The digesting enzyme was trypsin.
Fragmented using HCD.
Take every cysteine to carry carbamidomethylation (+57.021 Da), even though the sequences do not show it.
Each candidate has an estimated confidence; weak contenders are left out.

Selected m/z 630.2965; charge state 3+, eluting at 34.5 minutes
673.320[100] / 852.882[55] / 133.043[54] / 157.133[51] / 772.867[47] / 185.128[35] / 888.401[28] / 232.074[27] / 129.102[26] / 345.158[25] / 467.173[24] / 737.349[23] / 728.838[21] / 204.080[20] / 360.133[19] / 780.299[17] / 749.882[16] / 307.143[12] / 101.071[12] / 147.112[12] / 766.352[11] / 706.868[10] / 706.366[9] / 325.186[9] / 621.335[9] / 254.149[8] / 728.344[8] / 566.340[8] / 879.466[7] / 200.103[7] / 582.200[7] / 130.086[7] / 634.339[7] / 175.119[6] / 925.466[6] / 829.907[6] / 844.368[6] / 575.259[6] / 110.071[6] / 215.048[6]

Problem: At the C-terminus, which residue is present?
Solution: It is lysine (K).

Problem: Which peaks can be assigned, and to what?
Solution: 101.071 -> Q immonium | 129.102 -> y1-H2O | 130.086 -> y1-NH3 | 133.043 -> C(cam) immonium | 147.112 -> y1 | 157.133 -> a2 | 185.128 -> b2 | 200.103 -> internal-AQ | 204.080 -> internal-AC-CO | 232.074 -> internal-AC | 307.143 -> y2 | 325.186 -> internal-QPV | 345.158 -> b3 | 360.133 -> internal-CAQ | 467.173 -> y3 | 566.340 -> internal-PVRVN | 575.259 -> y9²⁺ | 582.200 -> y4 | 673.320 -> y11²⁺ | 728.344 -> y12-H2O²⁺ | 728.838 -> y12-NH3²⁺ | 737.349 -> y12²⁺ | 772.867 -> y13²⁺ | 780.299 -> y6 | 844.368 -> y14-NH3²⁺ | 852.882 -> y14²⁺ | 888.401 -> y15²⁺

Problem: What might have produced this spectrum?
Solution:
1. LACAQPVRVNPTDCCK - 99%

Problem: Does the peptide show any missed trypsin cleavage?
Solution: Missed after R8; count 1.

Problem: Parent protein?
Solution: Chordin (CHRD, Q9H2X0), residues 833 to 848.